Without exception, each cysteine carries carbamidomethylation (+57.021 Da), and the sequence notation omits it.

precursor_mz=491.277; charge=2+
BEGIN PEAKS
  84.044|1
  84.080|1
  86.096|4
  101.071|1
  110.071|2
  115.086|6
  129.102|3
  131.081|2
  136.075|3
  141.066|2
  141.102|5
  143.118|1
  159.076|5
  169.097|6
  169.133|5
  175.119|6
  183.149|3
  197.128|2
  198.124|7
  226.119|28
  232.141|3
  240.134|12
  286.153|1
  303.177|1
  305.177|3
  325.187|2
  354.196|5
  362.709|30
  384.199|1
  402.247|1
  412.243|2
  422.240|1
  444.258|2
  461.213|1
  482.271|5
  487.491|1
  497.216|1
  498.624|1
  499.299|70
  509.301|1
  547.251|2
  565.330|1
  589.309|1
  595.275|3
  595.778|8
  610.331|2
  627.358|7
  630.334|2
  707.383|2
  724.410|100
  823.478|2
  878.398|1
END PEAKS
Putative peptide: ASVPQPVQR
P(correct): 99%
Mods: none
Molecular formula: C42H72N14O13
Calculated mass: 980.5403 Da
Intensity explained: 82%
Cleavages seen: 7 of 8
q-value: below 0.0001
Precursor neutral mass: 980.539 Da
Order not shown by the fragments: A1-S2
Peak assignments: y1 (175.119), y2 (303.177), y3 (402.247), y4 (499.299), y5 (627.358), y6 (724.410), y6^2+ (362.709), y7 (823.478), y7^2+ (412.243), b2 (159.076), y2-NH3 (286.153), y5-NH3 (610.331), y6-NH3 (707.383), y6-NH3^2+ (354.196), b2-H2O (141.066), b3-H2O (240.134), a2 (131.081), prec-H2O^2+ (482.271), internal VP-CO (169.133), internal VP (197.128), internal PQ-CO (198.124), internal PQ (226.119), internal VPQ (325.187), internal VPQP (422.240), Q-NH3 immonium (84.044), Q immonium (101.071)

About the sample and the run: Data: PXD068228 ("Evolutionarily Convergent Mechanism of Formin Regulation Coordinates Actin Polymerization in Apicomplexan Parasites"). The sample was sourced from Toxoplasma gondii ME49. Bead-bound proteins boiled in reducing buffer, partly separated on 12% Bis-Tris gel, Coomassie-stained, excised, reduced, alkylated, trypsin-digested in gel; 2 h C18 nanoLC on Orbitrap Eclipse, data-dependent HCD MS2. Sample details: strain: ME49; extract: in-gel tryptic digest. Cleavage enzyme: trypsin. The measurements were made on Orbitrap Eclipse.